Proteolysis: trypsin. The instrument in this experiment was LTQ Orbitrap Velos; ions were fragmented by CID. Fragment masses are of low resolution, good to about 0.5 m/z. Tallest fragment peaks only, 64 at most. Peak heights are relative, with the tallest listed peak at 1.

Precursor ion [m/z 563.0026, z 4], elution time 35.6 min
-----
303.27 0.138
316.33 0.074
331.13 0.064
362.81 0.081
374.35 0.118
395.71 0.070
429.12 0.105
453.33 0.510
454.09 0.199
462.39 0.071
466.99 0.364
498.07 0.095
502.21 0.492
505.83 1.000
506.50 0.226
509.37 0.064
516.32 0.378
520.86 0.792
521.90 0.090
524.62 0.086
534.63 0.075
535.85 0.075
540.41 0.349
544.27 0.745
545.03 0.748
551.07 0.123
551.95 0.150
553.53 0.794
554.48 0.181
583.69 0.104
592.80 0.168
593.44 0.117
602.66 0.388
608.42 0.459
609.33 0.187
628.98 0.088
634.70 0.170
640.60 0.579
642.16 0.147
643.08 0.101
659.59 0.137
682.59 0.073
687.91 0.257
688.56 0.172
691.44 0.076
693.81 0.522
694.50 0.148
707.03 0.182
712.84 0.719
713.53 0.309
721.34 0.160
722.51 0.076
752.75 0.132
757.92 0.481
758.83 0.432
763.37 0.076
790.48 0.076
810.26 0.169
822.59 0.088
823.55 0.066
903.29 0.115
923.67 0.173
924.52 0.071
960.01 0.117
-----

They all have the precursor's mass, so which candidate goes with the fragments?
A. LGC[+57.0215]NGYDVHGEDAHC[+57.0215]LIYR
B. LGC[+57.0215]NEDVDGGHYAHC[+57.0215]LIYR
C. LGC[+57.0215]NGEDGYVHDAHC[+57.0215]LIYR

Candidate C. A count of matched b and y ions gives 16 for A, 14 for B and 22 for C.

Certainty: 99%
Fragment assignments: 362.81 -> y5++, 466.99 -> y7++, 395.71 -> y9+++, 752.75 -> y12++, 810.26 -> y13++, 540.41 -> y13+++, 903.29 -> y15++, 602.66 -> y15+++, 960.01 -> y16++, 640.60 -> y16+++, 693.81 -> y17+++, 712.84 -> y18+++, 331.13 -> b3, 502.21 -> b5, 659.59 -> b12++, 763.37 -> b14++, 509.37 -> b14+++, 303.27 -> a3, 592.80 -> y9++ or b11-H2O++